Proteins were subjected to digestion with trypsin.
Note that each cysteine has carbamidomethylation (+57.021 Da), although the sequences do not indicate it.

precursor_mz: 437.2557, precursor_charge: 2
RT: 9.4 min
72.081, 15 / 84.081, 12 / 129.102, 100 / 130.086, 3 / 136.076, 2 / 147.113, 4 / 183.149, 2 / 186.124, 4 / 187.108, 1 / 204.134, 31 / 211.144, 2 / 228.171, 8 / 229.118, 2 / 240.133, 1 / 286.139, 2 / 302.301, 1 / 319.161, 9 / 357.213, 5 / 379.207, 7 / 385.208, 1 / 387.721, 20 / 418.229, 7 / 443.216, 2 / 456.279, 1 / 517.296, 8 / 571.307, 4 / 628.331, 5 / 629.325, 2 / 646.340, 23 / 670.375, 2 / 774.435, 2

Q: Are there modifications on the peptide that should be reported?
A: The answer is no.

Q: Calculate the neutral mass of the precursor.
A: 872.497 Da, obtained as 2 × (m/z − 1.00728).

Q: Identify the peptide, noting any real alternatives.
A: VKEVVDGK
Confidence: 99%
Runners-up: none

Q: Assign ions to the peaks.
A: 72.08 [immonium V], 84.08 [immonium K-NH3], 129.10 [y1-H2O], 130.09 [y1-NH3], 147.11 [y1], 186.12 [y2-H2O], 187.11 [y2-NH3], 204.13 [y2], 211.14 [b2-NH3], 228.17 [b2], 229.12 [internal EV], 319.16 [y3], 357.21 [b3], 379.21 [y7-NH3 2+], 387.72 [y7 2+], 418.23 [y4], 443.22 [internal EVVD], 456.28 [b4], 517.30 [y5], 628.33 [y6-H2O], 646.34 [y6], 670.38 [b6], 774.44 [y7]

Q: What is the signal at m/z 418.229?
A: Peak m/z 418.229 -> y4: the last 4 residues (VDGK), charge 1+.

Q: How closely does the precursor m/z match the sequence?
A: That is an error of +0.1 ppm, since the calculated m/z is 437.2556.

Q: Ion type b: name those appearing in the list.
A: b2, b3, b4 and b6.